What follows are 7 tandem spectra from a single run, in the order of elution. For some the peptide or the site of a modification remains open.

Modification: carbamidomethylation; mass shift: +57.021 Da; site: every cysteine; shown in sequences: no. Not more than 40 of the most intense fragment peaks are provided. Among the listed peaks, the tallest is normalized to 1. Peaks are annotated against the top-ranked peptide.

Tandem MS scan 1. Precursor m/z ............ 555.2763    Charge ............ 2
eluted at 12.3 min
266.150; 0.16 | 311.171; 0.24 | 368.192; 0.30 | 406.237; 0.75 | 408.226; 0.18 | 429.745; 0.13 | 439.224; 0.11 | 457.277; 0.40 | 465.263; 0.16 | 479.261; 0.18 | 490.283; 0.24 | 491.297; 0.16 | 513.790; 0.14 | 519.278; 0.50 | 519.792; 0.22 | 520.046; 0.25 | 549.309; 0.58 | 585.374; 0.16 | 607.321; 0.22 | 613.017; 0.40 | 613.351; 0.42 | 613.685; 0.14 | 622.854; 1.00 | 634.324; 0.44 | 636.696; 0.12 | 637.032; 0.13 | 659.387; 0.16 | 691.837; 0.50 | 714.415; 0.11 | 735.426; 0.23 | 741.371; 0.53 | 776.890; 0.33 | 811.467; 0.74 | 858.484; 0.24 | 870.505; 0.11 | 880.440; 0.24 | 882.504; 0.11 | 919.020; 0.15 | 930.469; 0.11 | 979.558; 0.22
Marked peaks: y8 880.440
First choice: TQAAIDEAYK (confidence 0.60)
Observed mass: 1108.538 Da

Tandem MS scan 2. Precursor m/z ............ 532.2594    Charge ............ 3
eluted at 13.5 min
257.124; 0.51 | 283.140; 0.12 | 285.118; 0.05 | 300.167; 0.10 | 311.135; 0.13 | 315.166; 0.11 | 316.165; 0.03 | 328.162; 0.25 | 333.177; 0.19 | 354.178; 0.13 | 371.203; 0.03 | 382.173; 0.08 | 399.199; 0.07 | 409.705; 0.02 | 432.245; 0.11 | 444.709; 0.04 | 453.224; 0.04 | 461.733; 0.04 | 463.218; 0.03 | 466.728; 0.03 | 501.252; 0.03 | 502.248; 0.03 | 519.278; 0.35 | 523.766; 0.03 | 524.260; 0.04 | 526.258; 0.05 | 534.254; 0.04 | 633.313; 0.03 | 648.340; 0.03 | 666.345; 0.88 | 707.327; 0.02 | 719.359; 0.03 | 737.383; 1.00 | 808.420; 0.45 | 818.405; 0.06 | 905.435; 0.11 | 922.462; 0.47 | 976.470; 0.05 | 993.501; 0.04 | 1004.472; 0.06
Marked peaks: y6-H2O++ 354.178; p-H2O+++ 526.258
First choice: QGTERPGSGCFLGTK (confidence 0.60)
Observed mass: 1593.756 Da
Probable co-eluting peptide: AANAAFSVEGK [z=2] - b3 257.124; b4 328.162; y3 333.177; b5 399.199; y4 432.245; y5 519.278; y6 666.345; y7 737.383; y8 808.420; y9 922.462; y10 993.501

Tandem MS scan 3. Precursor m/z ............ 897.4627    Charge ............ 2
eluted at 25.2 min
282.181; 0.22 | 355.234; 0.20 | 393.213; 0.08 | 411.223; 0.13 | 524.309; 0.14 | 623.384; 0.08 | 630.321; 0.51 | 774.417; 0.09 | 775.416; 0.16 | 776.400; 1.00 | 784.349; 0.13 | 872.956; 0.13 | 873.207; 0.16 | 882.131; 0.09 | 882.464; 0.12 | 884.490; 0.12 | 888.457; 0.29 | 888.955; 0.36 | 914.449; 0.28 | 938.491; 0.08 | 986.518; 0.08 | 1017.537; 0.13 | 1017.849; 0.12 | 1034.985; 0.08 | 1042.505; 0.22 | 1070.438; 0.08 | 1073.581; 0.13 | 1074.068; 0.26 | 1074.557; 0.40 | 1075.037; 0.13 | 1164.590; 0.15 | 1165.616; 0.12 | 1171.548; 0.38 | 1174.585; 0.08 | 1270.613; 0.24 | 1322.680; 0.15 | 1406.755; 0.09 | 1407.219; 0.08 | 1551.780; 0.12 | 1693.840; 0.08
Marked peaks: y14++ 776.400; y6 630.321; y10 1171.548; p-NH3++ 888.955; p-H2O++ 888.457; y8 914.449; y11 1270.613; y9 1042.505; internal LPA 282.181; b5 524.309; b9 1017.537; b4 411.223; y14 1551.780; b4-H2O 393.213
First choice: ELPALVEQHFPATDAR (confidence 0.99)
Molecular formula: C80H124N22O25
Precursor mass error: +0.0 ppm
Observed mass: 1792.911 Da

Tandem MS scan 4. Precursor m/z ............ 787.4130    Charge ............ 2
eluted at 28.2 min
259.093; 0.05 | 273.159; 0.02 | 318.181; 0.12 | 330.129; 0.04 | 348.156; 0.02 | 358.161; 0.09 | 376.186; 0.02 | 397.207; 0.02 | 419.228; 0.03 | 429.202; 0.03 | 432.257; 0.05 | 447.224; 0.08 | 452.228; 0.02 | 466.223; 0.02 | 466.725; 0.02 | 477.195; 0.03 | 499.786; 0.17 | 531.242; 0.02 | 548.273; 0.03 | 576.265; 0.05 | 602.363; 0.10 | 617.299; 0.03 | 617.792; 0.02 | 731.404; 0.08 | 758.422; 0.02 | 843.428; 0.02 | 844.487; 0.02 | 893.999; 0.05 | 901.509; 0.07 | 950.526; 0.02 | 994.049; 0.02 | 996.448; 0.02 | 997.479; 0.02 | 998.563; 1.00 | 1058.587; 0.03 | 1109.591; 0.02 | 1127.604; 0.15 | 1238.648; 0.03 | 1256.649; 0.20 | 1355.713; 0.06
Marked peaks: y10 998.563; y12 1256.649; y10++ 499.786; y11 1127.604; b3 318.181; y6 602.363; internal VEE 358.161; y7 731.404; b4 447.224; y9 901.509; y13 1355.713; y4 432.257; internal EE 259.093; b5 576.265; y12-H2O 1238.648; a5 548.273; a4 419.228; y11-H2O 1109.591; y8 844.487; internal FVE 376.186; internal EPGL 397.207; b8 843.428
First choice: AFVEEPGLEGLGSLR (confidence 0.99)
Molecular formula: C70H112N18O23
Precursor mass error: -2.1 ppm
Observed mass: 1572.811 Da

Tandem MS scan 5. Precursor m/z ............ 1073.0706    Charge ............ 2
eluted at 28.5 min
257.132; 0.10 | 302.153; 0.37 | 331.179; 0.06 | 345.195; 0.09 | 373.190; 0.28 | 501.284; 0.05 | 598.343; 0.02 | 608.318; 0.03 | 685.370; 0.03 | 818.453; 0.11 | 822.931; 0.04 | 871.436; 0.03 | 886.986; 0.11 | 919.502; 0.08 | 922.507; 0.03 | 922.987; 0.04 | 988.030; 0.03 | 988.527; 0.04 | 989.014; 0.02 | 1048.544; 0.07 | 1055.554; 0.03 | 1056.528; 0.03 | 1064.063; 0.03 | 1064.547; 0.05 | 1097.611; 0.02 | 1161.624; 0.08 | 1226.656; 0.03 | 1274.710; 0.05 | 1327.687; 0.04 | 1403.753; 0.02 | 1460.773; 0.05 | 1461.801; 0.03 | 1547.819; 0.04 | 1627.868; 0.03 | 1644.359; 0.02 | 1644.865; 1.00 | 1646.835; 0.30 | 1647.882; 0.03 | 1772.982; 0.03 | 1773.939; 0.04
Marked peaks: y15 1644.865; b3 302.153; b4 373.190; y16++ 886.986; y7 818.453; a4 345.195; y10 1161.624; y8 919.502; y9 1048.544; internal MAK 331.179; y13 1460.773; y11 1274.710; b5 501.284; p-NH3++ 1064.547; y14 1547.819; b13 1327.687; y18++ M+1 988.527; y15++ 822.931; b9 871.436; y17++ 922.507; y5 608.318; b12 1226.656; b7 685.370; p-H2O++ 1064.063; y16 1772.982; y18++ 988.030; b11 1097.611; b6 598.343; y12 1403.753
First choice: GLMAKPSGEIIETPITANFR (confidence 0.99)
Molecular formula: C95H157N25O29S
Precursor mass error: -1.6 ppm
Observed mass: 2144.127 Da

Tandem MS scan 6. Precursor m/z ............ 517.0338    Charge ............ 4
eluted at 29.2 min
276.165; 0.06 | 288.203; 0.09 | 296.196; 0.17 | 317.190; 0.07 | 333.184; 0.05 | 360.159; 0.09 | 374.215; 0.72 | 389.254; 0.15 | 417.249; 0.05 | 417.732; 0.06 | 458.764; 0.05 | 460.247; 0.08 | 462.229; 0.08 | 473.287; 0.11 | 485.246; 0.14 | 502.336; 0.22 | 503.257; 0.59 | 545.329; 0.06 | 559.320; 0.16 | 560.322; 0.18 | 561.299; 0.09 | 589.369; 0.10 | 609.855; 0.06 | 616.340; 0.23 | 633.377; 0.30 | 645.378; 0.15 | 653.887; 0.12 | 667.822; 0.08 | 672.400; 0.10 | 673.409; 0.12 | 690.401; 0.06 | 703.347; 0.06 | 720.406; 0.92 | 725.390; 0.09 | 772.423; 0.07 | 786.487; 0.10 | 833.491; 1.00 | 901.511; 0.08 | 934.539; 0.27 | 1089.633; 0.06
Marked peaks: y4 374.215; y5 503.257; y6 616.340; b12++ 645.378; internal KLF 389.254; y5-H2O 485.246; b6-H2O 672.400; b5 589.369; b13++ 725.390; y3 317.190; b10++ 545.329; b11++ 609.855
First choice: SIKLFTSKIAEACLEGAAR (confidence 0.90)
Molecular formula: C90H153N25O28S
Precursor mass error: +1.1 ppm
Observed mass: 2064.106 Da
Probable co-eluting peptide: VTLSMLLTR [z=2] - y2 276.165; y4 502.336; y5 633.377; y6 720.406; y7 833.491; y8 934.539

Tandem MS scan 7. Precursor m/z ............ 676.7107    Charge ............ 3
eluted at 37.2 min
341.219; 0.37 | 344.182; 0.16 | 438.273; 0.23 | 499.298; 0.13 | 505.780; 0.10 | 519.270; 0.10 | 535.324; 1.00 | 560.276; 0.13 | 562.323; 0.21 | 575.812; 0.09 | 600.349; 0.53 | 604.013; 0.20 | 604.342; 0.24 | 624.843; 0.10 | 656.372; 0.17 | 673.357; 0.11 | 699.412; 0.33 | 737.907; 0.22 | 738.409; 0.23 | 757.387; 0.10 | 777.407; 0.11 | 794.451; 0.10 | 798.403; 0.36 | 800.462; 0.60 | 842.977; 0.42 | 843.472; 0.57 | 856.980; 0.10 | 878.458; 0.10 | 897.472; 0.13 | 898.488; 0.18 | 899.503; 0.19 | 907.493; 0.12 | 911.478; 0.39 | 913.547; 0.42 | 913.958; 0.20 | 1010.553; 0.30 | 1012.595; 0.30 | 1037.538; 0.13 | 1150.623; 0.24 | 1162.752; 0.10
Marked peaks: y5 535.324; y15++ M+1 843.472; y15++ 842.977; y3 341.219; y9 1012.595; y4 438.273; y13++ M+1 738.409; y13++ 737.907; y15+++ 562.323; y8 899.503; y16-H2O++ 898.488; y12++ 656.372; b3 344.182; internal PLYDA 560.276; y16++ 907.493; internal PLYDAI 673.357; y14++ 794.451
First choice: TLEPLYDAIINHIPPPPK (confidence 0.99)
Molecular formula: C96H150N22O26
Precursor mass error: +0.5 ppm
Observed mass: 2027.110 Da

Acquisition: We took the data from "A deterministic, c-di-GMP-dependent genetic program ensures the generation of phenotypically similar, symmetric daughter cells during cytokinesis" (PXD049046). The sample was prepared from Myxococcus xanthus. Recorded for this sample: material: cells; treatment: biotin 100 µM and cephalexin 35 µg/ml; time: 4 h; medium: 1% CTT liquid medium; extract: streptavidin enrichment of biotinylated proteins, on-bead tryptic digest. The enzyme used for digestion was trypsin. Data were collected with HCD fragmentation on Orbitrap Exploris 480.